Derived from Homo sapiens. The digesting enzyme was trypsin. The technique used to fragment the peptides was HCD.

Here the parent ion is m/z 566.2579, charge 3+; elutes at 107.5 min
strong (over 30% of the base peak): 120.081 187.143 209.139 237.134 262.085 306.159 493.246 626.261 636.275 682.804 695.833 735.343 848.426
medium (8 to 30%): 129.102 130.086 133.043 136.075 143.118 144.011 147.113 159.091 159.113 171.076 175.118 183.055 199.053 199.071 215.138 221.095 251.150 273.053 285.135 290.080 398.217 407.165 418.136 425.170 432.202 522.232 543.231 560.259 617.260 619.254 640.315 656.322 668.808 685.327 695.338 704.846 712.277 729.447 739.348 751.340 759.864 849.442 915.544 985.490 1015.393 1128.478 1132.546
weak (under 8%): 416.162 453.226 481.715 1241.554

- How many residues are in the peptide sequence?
  13 residues.

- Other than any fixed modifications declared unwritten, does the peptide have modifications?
  Yes, it is modified: carbamidomethylation on C1.

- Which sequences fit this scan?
  C[Carbamidomethyl]EQFFHLVNSEMR 99%

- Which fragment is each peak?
  735.34 = y6 | 636.28 = y5 | 848.43 = y7 | 120.08 = F immonium | 306.16 = y2 | 262.09 = a2 | 695.83 = y11-NH3^2 | 493.25 = y8^2 | 133.04 = a1 | 985.49 = y8 | 290.08 = b2 | 175.12 = y1 | 522.23 = y4 | 425.17 = b6^2 | 640.32 = y10^2 | 418.14 = b3 | 695.34 = y11-H2O^2 | 432.20 = int(FFH) | 285.14 = int(FH) | 1132.55 = y9 | 251.15 = int(HL) | 619.25 = y5-NH3 | 759.86 = y12-H2O^2 | 712.28 = b5 | 560.26 = int(QFFH) | 398.22 = int(FHL) | 416.16 = b6-H2O^2 | 481.72 = b7^2

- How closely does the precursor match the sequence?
  We calculate m/z 566.2572, so the error is +1.3 ppm.

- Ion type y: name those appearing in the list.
  y1, y2, y4, y5, y6, y7, y8, y9 and y10.

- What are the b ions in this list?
  b2, b3, b5, b6 and b7.

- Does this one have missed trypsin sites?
  There are none.